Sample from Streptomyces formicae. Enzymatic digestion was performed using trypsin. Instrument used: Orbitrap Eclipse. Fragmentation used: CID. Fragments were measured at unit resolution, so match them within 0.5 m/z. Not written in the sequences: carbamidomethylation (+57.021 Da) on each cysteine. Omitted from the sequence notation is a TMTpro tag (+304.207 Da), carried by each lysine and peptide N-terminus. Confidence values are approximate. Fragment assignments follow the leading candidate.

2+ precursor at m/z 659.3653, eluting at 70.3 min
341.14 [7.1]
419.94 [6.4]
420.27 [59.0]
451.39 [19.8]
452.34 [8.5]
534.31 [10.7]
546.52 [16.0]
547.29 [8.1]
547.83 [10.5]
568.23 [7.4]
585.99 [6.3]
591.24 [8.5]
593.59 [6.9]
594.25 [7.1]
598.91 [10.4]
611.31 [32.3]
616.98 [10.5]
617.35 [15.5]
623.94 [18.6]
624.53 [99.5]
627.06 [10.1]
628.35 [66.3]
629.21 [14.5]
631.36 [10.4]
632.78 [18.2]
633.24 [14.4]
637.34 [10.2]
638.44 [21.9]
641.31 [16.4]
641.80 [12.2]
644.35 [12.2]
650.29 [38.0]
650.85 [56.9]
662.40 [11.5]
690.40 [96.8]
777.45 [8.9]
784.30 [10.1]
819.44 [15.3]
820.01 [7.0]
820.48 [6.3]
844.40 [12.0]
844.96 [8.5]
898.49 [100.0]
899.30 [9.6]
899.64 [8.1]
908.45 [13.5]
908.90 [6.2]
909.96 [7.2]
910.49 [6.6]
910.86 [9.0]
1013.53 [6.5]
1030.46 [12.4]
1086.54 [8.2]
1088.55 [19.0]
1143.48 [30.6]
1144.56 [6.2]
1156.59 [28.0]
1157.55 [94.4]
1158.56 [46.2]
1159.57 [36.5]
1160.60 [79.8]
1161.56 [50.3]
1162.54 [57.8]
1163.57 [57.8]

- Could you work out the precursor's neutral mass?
  1316.716 Da, which is the difference m/z − 1.00728 multiplied by 2.

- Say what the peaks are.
  420.27 [b1]; 534.31 [b2]; 591.24 [b3]; 628.35 [y5]; 629.21 [y5 iso1]; 650.29 [prec-18(2+)]; 662.40 [a4]; 690.40 [b4]; 784.30 [y7]; 844.40 [b6]; 898.49 [y8]; 899.30 [y8 iso1]; 1013.53 [b7-17]; 1030.46 [b7]; 1143.48 [b8]; 1144.56 [b8 iso1]

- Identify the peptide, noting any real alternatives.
  DNGVPGWLR [99%]

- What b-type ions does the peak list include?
  b1, b2, b3, b4, b6, b7 and b8.

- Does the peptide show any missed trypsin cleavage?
  None were missed.